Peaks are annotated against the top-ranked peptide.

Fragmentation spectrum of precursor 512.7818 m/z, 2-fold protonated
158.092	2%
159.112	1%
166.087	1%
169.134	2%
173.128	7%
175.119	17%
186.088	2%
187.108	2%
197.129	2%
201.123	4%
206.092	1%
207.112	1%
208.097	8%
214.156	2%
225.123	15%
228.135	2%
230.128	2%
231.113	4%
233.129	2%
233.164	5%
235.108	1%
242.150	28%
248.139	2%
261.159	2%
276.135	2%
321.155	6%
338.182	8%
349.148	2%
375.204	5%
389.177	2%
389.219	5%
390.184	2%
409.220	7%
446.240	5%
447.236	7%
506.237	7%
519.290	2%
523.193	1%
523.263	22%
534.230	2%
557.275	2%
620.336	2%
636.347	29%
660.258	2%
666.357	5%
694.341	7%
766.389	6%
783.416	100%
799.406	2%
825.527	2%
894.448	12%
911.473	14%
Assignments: 175.12 y1 | 338.18 y2 | 409.22 y3 | 523.26 y4 | 636.35 y5 | 783.42 y6 | 911.47 y7 | 242.15 b2 | 389.22 b3 | 158.09 y1-NH3 | 321.16 y2-NH3 | 506.24 y4-NH3 | 766.39 y6-NH3 | 894.45 y7-NH3 | 225.12 b2-NH3 | 214.16 a2 | 186.09 internal NA | 207.11 internal AY-CO | 228.14 internal LN | 233.16 internal FL-CO | 235.11 internal AY | 248.14 internal QF-CO | 261.16 internal FL | 276.14 internal QF | 375.20 internal FLN | 446.24 internal FLNA
Likeliest peptide: IQFLNAYR [high, 99%]
Theoretical neutral mass: 1023.5502 Da
Matched intensity: 81%
Cleavages seen: 7 of 7
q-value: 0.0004
Neutral mass: 1023.549 Da
Order not shown by the fragments: none

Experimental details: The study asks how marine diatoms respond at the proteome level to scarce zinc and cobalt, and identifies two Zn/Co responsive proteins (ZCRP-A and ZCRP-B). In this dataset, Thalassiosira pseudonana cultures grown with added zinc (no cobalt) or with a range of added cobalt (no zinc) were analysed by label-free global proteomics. The sample: organism: Thalassiosira pseudonana; strain: CCMP1335; material: whole cells; treatment: cobalt added (no zinc); time: log phase; medium: EDTA-buffered trace metal seawater medium. The proteins had been digested by trypsin. For these measurements the instrument was Q Exactive.